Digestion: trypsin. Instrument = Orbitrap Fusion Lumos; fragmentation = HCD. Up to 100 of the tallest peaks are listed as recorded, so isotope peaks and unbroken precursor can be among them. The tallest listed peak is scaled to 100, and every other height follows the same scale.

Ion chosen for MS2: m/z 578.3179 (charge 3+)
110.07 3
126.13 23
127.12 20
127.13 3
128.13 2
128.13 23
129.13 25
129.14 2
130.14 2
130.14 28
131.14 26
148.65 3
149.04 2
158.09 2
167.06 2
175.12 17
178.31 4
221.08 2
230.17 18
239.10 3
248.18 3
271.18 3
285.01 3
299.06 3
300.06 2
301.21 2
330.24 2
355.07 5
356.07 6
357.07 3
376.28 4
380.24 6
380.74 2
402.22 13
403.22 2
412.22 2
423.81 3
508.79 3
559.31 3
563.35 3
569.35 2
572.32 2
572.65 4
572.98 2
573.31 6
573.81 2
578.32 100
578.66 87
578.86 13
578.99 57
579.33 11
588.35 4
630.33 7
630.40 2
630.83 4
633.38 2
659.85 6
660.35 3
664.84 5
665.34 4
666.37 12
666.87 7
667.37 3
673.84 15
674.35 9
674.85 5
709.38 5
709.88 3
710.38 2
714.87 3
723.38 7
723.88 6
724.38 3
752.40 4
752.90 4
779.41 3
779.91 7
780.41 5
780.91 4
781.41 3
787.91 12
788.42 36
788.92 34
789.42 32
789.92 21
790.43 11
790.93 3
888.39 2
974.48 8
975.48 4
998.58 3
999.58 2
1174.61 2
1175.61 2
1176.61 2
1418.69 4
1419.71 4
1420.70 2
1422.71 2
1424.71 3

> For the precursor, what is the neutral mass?
The m/z less the proton mass (1.00728), all multiplied by 3, is 1731.932 Da.

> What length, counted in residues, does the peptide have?
Residues: 11.

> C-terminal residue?
R = arginine.

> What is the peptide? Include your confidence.
(tmt)-GDK(tmt)PC(cam)ENSVLR - confident

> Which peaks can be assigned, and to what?
reporter (126.13); reporter (127.12); reporter (127.13); reporter (128.13); reporter (128.13); reporter (129.13); reporter (129.14); reporter (130.14); reporter (130.14); reporter (131.14); y1-17 (158.09); y1 (175.12); cleaved tag (230.17); y2-17 (271.18); b3^2 (380.24); b3^2 M+1 (380.74); b2 (402.22); b2 M+1 (403.22); b5^2 (508.79); p-18^3 (572.32); p-17^3 (572.65); p-17^3 M+1 (572.98); b6^2 (573.31); b6^2 M+1 (573.81); p^3 (578.32); p^3 M+1 (578.66); p^3 M+2 (578.99); p^3 M+3 (579.33); y5 (588.35); b7^2 (630.33); b7^2 M+1 (630.83); b8-18^2 (664.84); b8-18^2 M+1 (665.34); y9^2 (666.37); y9^2 M+1 (666.87); y9^2 M+2 (667.37); b8^2 (673.84); b8^2 M+1 (674.35); b8^2 M+2 (674.85); b9^2 (723.38); b9^2 M+1 (723.88); b9^2 M+2 (724.38); y8 (974.48); y8 M+1 (975.48)

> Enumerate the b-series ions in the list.
b2, b3, b5, b6, b7, b8 and b9.

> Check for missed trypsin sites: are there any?
Count: 0.

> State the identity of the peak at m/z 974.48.
The peak at m/z 974.48 belongs to y8, i.e. the last 8 residues (PCENSVLR), charge 1+.

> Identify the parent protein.
COP9 signalosome complex subunit 6b (CSN6B, Q8W1P0), residues 239 to 249 (other genes whose proteins hold it: 2).